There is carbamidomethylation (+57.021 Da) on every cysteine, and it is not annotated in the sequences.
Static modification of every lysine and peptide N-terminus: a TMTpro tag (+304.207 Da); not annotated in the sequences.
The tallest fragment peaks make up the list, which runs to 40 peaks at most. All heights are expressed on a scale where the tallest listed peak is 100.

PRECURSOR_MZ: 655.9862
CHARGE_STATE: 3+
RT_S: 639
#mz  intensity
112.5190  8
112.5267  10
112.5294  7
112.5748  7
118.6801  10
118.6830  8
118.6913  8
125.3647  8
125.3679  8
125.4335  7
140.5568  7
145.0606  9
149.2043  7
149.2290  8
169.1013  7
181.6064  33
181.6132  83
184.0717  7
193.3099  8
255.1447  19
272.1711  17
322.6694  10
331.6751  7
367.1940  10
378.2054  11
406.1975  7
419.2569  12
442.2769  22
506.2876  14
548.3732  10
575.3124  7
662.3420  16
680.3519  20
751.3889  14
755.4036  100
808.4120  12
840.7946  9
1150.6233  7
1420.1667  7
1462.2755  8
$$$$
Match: NSSSAGSGSGDPSEGLPR - 0.90
Calculated mass: 1964.9360 Da; Precursor mass error: +0.4 ppm; Explained intensity: 46%; Bond coverage: 8 of 17; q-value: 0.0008; Source protein: DDB1- and CUL4-associated factor 11 (DCAF11, Q8TEB1); Protein positions: 5-22; Protein's organism: Homo sapiens
Peak identities: {"int GS": 145.06, "y2-17": 255.14, "y2": 272.17, "y7^2": 378.21, "b1": 419.26, "y4": 442.28, "b2": 506.29, "b3-18": 575.31, "b4-18": 662.34, "b4": 680.35, "b5": 751.39, "y7": 755.40, "b6": 808.41}

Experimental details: The sample derives from Homo sapiens. Recorded for this sample: material: Merkel cell carcinoma cells. Peptides were produced with trypsin as the protease. Run on Orbitrap Eclipse, fragmented with HCD.